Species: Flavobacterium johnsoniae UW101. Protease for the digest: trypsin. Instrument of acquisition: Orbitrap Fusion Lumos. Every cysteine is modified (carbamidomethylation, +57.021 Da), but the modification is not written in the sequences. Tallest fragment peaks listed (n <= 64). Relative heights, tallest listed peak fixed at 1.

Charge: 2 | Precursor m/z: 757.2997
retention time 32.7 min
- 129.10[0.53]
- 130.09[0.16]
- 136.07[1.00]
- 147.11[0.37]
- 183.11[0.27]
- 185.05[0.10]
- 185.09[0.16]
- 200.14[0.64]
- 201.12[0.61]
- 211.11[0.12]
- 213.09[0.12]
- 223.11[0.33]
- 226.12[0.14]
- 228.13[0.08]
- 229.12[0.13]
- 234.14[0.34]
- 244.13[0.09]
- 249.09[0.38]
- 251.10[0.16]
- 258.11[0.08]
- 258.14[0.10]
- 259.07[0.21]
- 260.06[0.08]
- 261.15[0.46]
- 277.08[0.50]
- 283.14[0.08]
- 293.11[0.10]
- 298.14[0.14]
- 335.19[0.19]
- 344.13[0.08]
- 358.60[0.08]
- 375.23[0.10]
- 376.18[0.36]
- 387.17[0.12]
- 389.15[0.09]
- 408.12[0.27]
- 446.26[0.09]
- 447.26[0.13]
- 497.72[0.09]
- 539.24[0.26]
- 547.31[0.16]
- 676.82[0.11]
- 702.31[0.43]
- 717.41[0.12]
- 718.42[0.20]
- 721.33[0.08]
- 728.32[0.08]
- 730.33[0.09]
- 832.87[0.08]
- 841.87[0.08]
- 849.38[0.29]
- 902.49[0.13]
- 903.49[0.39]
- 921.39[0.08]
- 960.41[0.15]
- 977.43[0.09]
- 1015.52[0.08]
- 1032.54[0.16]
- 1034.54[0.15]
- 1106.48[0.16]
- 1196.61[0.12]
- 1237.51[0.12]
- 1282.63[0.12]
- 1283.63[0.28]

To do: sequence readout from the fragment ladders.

The precursor appears at m/z 757.2997 with charge 2+; its neutral mass is 1512.585 Da.

Stepping through the y ions from the C-terminus, beginning from water plus a proton (19.018):
y1 147.11: +128.09 = K
y2 261.15: +114.04 = N
y3 376.18: +115.03 = D
y4 539.24: +163.06 = Y
y5 702.31: +163.07 = Y
y6 849.38: +147.07 = F
y7 977.43: +128.05 = Q
y8 1106.48: +129.05 = E
y9 1237.51: +131.03 = M
Going from the last y ion to the whole peptide (MH+): 276.08 = a gap that could be E + M(+15.99)

b fragments, read from the N-terminus, starting with one proton (1.007):
b2 277.08: +276.07 = a gap that could be E + M(+15.99)
b3 408.12: +131.04 = M

Together the steps give <gap 276.07>MEQFYYDNK, with each open stretch written as its mass.

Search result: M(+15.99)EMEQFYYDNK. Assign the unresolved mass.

M(+15.99)E weighs 276.078, for the gap of 276.07.
The whole peptide comes to 1512.590 Da, against 1512.585 measured.

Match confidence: 0.99
Ions assigned: 147.11 (y1), 261.15 (y2), 376.18 (y3), 539.24 (y4), 702.31 (y5), 849.38 (y6), 977.43 (y7), 1106.48 (y8), 1237.51 (y9), 277.08 (b2), 408.12 (b3), 129.10 (y1-H2O), 130.09 (y1-NH3), 244.13 (y2-NH3), 960.41 (y7-NH3), 213.09 (b2-CH4SO), 259.07 (b2-H2O), 344.13 (b3-CH4SO), 249.09 (a2), 258.11 (internal EQ), 389.15 (internal MEQ), 136.07 (Imm-Y)